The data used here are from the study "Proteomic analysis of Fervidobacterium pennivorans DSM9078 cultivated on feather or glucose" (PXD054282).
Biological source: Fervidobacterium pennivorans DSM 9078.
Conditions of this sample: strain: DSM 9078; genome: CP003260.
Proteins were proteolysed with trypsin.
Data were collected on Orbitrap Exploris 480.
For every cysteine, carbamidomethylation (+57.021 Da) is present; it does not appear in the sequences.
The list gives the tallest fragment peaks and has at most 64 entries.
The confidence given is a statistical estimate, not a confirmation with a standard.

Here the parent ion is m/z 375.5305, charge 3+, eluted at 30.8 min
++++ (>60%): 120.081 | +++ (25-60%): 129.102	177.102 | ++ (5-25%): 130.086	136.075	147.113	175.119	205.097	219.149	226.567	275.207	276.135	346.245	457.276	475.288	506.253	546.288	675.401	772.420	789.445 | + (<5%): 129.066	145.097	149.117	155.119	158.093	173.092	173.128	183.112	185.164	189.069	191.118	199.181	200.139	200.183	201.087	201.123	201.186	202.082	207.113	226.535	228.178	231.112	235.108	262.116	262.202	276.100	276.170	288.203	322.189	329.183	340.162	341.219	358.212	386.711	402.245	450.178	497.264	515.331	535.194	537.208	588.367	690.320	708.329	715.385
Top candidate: MGFNSLEAKK
Reliability: near certain, 99%
PTMs: none
Precursor error: +0.1 ppm
Explained intensity: 67%
Bonds covered: 9 of 9
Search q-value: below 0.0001
Source protein: D-ornithine 4,5-aminomutase S subunit (Ferpe_1993, H9UEU8)
Organism: Fervidobacterium pennivorans
Peak assignments:
120.081  Imm-F
129.102  y1-H2O
130.086  y1-NH3
147.113  y1
173.092  int EA-CO
173.128  int SL-CO
177.102  int GF-CO
183.112  int SL-H2O
189.069  b2
200.139  int AK
201.087  int EA
201.123  int SL
202.082  int NS
205.097  int GF
262.116  int FN
275.207  y2
329.183  int EAK
346.245  y3
386.711  y7-NH3^2
450.178  b4
457.276  y4-H2O
475.288  y4
497.264  y9^2
537.208  b5
588.367  y5
675.401  y6
772.420  y7-NH3
789.445  y7